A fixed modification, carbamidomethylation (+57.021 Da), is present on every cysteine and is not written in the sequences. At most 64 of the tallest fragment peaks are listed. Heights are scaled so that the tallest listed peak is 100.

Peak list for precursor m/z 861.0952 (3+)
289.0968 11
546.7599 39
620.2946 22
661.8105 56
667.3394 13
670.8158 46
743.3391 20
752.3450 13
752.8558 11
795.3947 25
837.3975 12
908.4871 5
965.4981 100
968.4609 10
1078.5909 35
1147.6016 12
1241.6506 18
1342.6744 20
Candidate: AINHERDQQFTYLGLQTLYDR
Estimated probability: 0.90
Alternatives: none close
Modifications: none | Formula: C114H173N33O36 | Cleavages seen: 8 of 20 | Organism: Pseudomonas putida | Stretches of unproven order: A1-Q9, T17-R21
Annotated peaks: 667.34 [y5]; 795.39 [y6]; 908.49 [y7]; 965.50 [y8]; 1078.59 [y9]; 1241.65 [y10]; 1342.67 [y11]; 546.76 [b9 2+]; 620.29 [b10 2+]; 670.82 [b11 2+]; 752.35 [b12 2+]; 837.40 [b14 2+]; 661.81 [b11-H2O 2+]; 743.34 [b12-H2O 2+]

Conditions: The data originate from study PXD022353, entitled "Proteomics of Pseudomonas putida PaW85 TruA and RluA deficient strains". Sample origin: Pseudomonas putida KT2440. The sample: strain: PaW85 (KT2440 isogenic); material: whole cells; genotype: rluA deletion; medium: M9 glucose + casamino acids; time: mid-log phase. Protease used: trypsin. Measurements were performed with LTQ Orbitrap XL as the instrument.